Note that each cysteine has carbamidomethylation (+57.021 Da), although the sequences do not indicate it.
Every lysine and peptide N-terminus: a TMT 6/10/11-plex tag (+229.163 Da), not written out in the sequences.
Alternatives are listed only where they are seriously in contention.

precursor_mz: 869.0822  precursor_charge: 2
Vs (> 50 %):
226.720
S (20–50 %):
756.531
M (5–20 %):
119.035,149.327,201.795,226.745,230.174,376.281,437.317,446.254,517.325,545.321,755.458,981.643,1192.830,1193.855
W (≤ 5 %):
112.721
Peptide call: ESVPLIIPLLGK, 0.90
PTMs: only the fixed ones; Chemical formula: C77[13C]8H147N15[15N]2O20; Error: +16.2 ppm; Matched intensity: 47%; Cleavages seen: 5 of 11; Precursor neutral mass: 1736.150 Da; Order taken from the database: E1-S2, P4-L5, P8-G11
Explained peaks:
whole tag 230.174
y1 376.281
internal PLII 437.317
b2 446.254
a3 517.325
b3 545.321
b5 755.458
y5 756.531
b7 981.643
y9 1192.830

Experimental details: Organism of origin: Arabidopsis thaliana. The digest was prepared with trypsin. The peptide ions were fragmented by HCD; the mass spectrometer was Q Exactive.